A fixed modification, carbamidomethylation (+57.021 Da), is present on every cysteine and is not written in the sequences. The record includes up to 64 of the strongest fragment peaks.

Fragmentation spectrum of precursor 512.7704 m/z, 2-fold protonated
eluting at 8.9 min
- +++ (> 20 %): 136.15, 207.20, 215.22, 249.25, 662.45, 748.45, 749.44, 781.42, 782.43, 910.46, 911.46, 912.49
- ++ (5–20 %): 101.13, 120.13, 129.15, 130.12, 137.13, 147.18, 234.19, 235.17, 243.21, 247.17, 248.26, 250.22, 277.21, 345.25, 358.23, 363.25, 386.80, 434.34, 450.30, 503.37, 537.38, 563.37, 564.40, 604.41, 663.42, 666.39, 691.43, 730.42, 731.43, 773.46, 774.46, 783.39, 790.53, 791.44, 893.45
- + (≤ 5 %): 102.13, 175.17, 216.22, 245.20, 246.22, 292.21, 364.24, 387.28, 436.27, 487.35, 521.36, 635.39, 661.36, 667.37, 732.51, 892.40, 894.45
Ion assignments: 129.15 [y1-H2O], 136.15 [immonium Y], 147.18 [y1], 234.19 [y2], 249.25 [a2], 277.21 [b2], 345.25 [y3-H2O], 363.25 [y3], 364.24 [y3 isotope], 434.34 [y4], 450.30 [a5], 563.37 [a6], 604.41 [y6], 662.45 [b7], 663.42 [b7 isotope], 691.43 [y7], 730.42 [y8-H2O], 748.45 [y8], 749.44 [y8 isotope], 773.46 [b8-H2O], 774.46 [b8-H2O isotope], 791.44 [b8], 893.45 [y9-H2O], 911.46 [y9], 912.49 [y9 isotope]
Rank 1: IYGSGIAESK - 0.99
PTMs: none | Molecular formula: C45H73N11O16 | Calculated mass: 1023.5237 Da | Explained intensity: 61% | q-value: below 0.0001 | Source protein: D-alanine--D-alanine ligase (Nmar_1008, A9A3H2) | Residues: 469-478 | Observed mass: 1023.526 Da

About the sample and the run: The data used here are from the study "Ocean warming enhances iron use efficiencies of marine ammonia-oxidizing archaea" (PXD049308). Species of origin: Nitrosopumilus maritimus SCM1. Conditions of this sample: strain: SCM1; material: whole cells; medium: trace metal clean medium with 1 mM ammonia. Protease used: trypsin. Spectra from Orbitrap Fusion. Expect fragment mass errors of up to 0.5 m/z.